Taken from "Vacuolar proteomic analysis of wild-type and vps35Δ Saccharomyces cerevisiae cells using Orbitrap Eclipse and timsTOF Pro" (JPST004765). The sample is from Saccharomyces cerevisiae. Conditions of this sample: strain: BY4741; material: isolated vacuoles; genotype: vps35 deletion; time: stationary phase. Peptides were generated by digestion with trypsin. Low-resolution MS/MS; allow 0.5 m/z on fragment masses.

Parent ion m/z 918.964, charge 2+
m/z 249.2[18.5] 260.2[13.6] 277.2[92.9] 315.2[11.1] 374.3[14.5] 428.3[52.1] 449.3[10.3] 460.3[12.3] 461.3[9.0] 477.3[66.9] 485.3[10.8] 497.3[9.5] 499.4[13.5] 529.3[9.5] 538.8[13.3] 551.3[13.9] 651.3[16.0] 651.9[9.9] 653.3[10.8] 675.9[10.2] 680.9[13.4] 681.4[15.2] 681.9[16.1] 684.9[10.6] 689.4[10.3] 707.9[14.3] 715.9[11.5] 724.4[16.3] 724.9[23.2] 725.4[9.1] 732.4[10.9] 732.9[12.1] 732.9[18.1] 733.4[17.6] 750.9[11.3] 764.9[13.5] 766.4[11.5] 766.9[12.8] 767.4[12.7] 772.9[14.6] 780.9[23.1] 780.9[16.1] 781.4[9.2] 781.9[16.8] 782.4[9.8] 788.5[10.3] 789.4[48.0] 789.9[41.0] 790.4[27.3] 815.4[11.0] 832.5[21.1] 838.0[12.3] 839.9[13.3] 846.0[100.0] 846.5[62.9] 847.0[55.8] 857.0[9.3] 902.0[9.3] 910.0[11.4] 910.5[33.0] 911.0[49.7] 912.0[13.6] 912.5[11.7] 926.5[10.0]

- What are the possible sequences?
  YLISPDVHPAQNQNIQ [secure, 99%]

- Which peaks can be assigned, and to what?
  249.2: a2+, 260.2: y2+, 277.2: b2+, 374.3: y3+, 449.3: a4+, 477.3: b4+, 485.3: y4-NH3+, 689.4: b6+, 788.5: b7+, 789.4: b14++, 815.4: y7+, 846.0: b15++, 910.0: p-H2O++, 912.5: y8+

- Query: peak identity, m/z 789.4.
  m/z 789.4 = b14++; the first 14 residues (YLISPDVHPAQNQN), charge 2+.

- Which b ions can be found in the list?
  b2, b4, b6, b7, b14 and b15.